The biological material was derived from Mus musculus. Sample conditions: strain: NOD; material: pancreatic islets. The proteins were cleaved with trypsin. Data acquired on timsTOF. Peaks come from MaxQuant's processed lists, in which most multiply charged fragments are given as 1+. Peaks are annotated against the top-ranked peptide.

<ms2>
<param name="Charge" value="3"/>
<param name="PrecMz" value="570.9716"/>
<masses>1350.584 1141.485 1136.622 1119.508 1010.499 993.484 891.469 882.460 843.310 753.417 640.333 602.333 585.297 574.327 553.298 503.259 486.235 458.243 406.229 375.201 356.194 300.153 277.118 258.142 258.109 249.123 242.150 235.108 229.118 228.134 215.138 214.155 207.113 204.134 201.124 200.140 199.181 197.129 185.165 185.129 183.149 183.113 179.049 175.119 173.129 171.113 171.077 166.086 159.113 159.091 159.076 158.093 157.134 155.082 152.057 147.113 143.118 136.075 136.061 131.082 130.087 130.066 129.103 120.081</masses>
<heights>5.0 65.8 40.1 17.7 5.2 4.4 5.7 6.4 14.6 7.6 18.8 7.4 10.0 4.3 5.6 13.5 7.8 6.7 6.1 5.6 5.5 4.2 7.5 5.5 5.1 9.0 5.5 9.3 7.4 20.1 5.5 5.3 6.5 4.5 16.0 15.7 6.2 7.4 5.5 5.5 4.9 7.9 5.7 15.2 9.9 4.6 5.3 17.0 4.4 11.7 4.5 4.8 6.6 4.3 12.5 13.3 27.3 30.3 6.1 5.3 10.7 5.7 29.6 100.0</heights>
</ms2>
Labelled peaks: 147.113 -> y(1) +K; 406.229 -> y(4) +GTT; 553.298 -> y(5) +F; 640.333 -> y(6) +S; 753.417 -> y(7) +I; 882.460 -> y(8) +E; 1010.499 -> y(9) +Q; 171.113 -> b(1) +(cam)-L; 228.134 -> b(2) +G; 375.201 -> b(3) +F; 503.259 -> b(5) +AG; 602.333 -> b(6) +V; 129.103 -> y(1)-H2O; 130.087 -> y(1)-NH3; 993.484 -> y(9)-NH3; 143.118 -> a(1); 200.140 -> a(2); 120.081 -> imm(F)
Interpretation: (cam)-LGFAGVVQEISFGTTK
Probability: 85%
Lower-ranked matches: other (15%)
Formula: C78H123N19O24; Monoisotopic mass: 1709.8988 Da; Precursor mass error: -3.4 ppm; Protein match: T-complex protein 1 subunit epsilon (Cct5, P80316); Species: Mus musculus; Measured neutral mass: 1709.893 Da; Stretches of unproven order: A4-G5, G13-T15